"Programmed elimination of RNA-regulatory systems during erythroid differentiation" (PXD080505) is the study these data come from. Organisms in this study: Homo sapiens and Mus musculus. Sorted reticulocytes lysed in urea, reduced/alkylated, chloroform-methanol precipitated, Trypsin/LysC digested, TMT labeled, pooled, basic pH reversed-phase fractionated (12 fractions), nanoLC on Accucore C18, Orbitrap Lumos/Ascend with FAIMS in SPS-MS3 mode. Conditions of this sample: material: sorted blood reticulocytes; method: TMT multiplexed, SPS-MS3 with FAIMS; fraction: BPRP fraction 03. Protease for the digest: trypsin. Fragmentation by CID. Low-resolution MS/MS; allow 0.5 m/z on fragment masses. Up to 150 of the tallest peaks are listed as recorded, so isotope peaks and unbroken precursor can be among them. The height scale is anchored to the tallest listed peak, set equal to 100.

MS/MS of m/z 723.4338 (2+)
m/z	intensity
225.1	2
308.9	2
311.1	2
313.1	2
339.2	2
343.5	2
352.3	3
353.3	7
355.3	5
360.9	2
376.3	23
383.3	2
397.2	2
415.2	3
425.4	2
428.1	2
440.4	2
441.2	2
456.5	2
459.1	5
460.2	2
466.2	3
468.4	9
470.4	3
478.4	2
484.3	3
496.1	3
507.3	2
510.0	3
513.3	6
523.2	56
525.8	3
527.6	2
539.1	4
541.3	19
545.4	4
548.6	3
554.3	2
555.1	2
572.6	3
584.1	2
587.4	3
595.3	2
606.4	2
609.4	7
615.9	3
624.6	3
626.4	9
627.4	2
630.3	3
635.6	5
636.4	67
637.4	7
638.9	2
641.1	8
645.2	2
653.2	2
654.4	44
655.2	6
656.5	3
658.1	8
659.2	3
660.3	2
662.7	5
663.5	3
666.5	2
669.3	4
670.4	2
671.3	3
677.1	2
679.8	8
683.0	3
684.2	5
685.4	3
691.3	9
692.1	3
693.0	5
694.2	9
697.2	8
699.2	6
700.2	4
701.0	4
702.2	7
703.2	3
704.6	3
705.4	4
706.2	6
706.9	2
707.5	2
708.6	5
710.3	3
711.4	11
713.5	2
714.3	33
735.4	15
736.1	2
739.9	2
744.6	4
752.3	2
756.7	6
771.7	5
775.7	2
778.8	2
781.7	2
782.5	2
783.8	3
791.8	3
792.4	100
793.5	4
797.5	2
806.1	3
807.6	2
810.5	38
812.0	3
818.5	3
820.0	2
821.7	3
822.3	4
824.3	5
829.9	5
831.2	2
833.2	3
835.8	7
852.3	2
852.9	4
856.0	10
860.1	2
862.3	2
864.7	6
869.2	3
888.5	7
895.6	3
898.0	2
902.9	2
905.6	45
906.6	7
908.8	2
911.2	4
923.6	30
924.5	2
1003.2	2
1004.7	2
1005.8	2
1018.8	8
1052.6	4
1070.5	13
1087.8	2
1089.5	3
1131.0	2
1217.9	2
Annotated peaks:
* 376.3 = y1
* 523.2 = y2
* 636.4 = y3
* 735.4 = y4
* 792.4 = y5
* 905.6 = y6
* 541.3 = b6
* 654.4 = b7
* 711.4 = b8
* 810.5 = b9
* 923.6 = b10
* 1070.5 = b11
* 888.5 = y6-NH3
* 339.2 = b4-H2O
* 1052.6 = b11-H2O
* 626.4 = a7
* 714.3 = precursor-H2O++
* 637.4 = y3 13C
* 655.2 = b7 13C
* 793.5 = y5 13C
* 906.6 = y6 13C
* 924.5 = b10 13C
Potential peptides:
1. ADGLAILGVLM[Oxidation]K[TMT6plex] | 99%
Modifications: oxidation on M11 and a TMT 6/10/11-plex tag on K12
Mass error: +0.3 ppm
Share of listed intensity explained: 56%
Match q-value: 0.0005
Neutral mass: 1444.853 Da